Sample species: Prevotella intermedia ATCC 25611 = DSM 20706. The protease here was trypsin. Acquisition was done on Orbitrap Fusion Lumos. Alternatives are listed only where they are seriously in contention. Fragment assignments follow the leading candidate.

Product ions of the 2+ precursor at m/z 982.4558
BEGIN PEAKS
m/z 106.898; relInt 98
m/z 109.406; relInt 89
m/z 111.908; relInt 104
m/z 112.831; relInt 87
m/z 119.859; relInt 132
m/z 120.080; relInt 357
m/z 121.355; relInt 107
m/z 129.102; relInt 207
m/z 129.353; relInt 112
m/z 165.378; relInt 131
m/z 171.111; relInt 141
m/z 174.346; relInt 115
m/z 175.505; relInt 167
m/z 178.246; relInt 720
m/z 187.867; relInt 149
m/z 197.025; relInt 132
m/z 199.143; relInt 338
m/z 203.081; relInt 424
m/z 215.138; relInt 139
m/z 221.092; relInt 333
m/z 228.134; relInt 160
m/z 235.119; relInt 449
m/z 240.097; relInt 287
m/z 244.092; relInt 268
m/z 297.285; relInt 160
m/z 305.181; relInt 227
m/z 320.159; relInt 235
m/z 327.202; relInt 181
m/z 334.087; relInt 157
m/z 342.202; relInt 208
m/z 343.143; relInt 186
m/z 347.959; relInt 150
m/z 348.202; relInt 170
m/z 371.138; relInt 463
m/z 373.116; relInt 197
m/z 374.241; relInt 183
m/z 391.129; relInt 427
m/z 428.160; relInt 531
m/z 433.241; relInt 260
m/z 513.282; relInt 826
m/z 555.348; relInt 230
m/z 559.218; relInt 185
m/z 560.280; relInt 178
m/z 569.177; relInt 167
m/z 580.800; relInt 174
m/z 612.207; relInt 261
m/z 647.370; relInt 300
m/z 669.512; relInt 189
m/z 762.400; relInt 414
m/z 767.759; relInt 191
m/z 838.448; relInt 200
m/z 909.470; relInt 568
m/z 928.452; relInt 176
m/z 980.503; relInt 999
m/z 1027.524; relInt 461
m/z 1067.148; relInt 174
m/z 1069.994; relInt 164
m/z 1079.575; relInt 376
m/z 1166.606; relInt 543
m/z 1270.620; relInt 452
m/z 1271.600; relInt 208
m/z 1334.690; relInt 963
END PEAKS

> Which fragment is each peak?
120.080: F immonium
129.102: y_1-H2O
240.097: b_2
305.181: y_3
343.143: a_3
371.138: b_3
391.129: internal MGSD
428.160: b_4
433.241: y_4
612.207: b_6-H2O
647.370: y_6
762.400: y_7
909.470: y_8
980.503: y_9
1079.575: y_10
1166.606: y_11
1334.690: y_13

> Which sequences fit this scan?
- [Gln->pyro-Glu]-QQMGSDPASVAFDTLQSAK, confident, 99%

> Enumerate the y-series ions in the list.
y3, y4, y6, y7, y8, y9, y10, y11 and y13.